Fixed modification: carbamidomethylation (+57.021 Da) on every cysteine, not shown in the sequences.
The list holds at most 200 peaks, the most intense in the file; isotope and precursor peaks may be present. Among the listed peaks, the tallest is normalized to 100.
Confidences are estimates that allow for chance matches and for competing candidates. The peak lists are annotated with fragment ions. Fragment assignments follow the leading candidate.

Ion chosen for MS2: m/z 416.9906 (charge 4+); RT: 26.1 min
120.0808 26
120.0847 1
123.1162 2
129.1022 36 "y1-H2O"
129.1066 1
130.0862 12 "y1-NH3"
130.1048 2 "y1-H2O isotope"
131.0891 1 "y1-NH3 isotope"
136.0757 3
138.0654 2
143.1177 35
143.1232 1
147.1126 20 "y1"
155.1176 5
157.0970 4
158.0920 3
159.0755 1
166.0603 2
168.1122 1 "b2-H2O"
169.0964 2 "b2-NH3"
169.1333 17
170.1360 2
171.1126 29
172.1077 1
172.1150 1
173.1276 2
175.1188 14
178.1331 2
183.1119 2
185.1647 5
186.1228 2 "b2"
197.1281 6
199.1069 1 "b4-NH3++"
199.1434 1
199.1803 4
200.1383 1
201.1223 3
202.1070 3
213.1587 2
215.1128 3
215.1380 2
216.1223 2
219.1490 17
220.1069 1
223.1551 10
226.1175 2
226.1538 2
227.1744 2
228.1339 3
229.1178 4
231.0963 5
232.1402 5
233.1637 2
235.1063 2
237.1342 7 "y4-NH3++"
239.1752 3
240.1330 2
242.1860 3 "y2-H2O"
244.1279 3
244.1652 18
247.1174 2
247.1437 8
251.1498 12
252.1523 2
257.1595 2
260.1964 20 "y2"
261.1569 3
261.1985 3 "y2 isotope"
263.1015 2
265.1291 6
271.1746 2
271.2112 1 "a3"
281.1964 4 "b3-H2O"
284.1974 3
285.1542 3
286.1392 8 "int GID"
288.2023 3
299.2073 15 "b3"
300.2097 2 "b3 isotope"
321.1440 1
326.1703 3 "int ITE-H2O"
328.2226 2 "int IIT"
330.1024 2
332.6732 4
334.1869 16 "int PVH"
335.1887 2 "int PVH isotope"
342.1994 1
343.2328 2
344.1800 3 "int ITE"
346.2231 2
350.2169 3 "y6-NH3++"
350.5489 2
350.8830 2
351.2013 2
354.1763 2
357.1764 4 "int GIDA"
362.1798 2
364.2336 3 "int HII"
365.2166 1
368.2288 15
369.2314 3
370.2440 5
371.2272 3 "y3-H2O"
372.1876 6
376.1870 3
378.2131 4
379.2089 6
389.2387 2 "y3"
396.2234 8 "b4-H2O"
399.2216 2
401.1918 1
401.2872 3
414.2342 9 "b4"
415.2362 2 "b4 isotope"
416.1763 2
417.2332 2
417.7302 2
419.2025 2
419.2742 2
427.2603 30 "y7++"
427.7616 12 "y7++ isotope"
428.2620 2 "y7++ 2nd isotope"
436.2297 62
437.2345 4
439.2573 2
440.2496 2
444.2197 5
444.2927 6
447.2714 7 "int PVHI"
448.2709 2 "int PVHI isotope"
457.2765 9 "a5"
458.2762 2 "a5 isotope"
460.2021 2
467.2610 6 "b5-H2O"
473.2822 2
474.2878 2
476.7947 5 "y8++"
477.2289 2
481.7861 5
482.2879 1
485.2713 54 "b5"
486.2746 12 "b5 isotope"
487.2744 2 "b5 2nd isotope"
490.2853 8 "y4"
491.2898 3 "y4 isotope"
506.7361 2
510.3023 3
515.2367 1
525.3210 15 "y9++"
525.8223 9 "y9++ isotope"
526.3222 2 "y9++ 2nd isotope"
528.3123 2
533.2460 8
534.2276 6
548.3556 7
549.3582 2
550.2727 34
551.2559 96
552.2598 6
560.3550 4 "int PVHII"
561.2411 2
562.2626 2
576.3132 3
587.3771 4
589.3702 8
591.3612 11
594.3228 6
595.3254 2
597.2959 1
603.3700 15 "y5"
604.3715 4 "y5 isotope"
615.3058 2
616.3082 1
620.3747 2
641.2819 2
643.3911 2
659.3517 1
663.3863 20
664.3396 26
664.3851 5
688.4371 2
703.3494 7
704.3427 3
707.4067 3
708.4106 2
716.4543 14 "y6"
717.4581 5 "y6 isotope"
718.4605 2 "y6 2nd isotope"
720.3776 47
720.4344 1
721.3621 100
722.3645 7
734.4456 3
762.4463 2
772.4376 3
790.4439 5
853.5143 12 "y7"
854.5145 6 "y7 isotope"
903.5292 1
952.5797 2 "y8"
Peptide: KGIDAMPVHIITELK
Posterior probability: 99%
Modified residues: none | Elemental formula: C75H129N19O21S | Theoretical neutral mass: 1663.9331 Da | Mass error: +0.1 ppm | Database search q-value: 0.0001 | Organism: Coprothermobacter proteolyticus | Measured neutral mass: 1663.933 Da | Order not shown by the fragments: K1-G2

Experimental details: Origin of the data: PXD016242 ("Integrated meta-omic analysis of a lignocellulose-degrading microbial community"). Conditions of this sample: organism: SEM1b microbial consortium (Ruminiclostridium thermocellum, Coprothermobacter proteolyticus, Methanothermobacter thermautotrophicus and others); material: cells from culture; medium: spruce cellulose medium; time: 13 h. The peptides result from digestion with trypsin. Instrument and fragmentation method: Q Exactive, HCD.